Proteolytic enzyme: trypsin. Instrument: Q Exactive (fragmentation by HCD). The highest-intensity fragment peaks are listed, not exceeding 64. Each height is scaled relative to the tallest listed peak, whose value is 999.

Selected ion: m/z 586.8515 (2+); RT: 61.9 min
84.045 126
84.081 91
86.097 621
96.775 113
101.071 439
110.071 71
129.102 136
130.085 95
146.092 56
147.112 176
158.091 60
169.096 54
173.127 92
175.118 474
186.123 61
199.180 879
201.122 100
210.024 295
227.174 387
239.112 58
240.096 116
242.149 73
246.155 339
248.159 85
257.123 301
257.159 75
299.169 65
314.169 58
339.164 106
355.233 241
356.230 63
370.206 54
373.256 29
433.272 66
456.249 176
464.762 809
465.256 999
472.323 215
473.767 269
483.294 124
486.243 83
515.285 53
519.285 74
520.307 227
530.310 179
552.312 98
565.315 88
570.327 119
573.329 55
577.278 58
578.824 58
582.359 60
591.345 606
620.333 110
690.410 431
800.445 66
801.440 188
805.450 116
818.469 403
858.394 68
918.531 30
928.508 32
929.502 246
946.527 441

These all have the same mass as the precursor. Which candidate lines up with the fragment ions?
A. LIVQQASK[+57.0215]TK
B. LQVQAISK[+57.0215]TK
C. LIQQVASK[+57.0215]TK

Candidate C. Count the b and y ions that match: 10 for A, 6 for B and 14 for C.

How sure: 90%
Identified fragments: 84.045 (imm. Q-NH3); 84.081 (imm. K-NH3); 86.097 (imm. L/I); 101.071 (imm. Q); 129.102 (y1-H2O); 130.085 (y1-NH3); 147.112 (y1); 199.180 (a2); 227.174 (b2); 242.149 (IQ internal); 248.159 (y2); 257.123 (QQ internal); 299.169 (QVA internal); 355.233 (b3); 370.206 (IQQ internal); 433.272 (y3); 464.762 (y8-H2O 2+); 465.256 (y8-NH3 2+); 473.767 (y8 2+); 483.294 (b4); 520.307 (y4); 530.310 (y9 2+); 573.329 (y5-H2O); 582.359 (b5); 591.345 (y5); 690.410 (y6); 801.440 (y7-NH3); 818.469 (y7); 928.508 (y8-H2O); 929.502 (y8-NH3); 946.527 (y8)